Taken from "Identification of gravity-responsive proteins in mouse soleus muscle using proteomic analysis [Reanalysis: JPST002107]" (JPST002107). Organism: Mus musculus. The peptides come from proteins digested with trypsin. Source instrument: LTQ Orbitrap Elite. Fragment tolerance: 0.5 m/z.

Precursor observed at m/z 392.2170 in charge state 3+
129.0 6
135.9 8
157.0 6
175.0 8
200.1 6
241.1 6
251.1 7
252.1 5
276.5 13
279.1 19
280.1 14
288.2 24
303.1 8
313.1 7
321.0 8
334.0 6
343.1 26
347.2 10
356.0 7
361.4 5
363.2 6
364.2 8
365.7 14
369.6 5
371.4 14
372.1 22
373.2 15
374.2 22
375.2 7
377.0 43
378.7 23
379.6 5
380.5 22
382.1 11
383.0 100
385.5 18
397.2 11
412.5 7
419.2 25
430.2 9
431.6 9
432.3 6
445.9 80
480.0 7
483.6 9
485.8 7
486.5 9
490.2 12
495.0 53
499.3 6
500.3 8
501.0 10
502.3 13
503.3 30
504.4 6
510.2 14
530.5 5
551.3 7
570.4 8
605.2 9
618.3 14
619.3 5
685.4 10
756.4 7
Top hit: (cam)-VRVSADAMLR (medium)
Interpreted peaks: y1 175.0 | y2 288.2 | y5++ 303.1 | b2 313.1 | b6++ 343.1 | b7++ 378.7 | y7++ 382.1 | y3 419.2 | y8++ 431.6 | y4 490.2 | b4 499.3 | b9++ or y9-H2O++ 501.0 | y9++ 510.2 | b5 570.4 | y5 605.2 | b6 685.4 | b7 756.4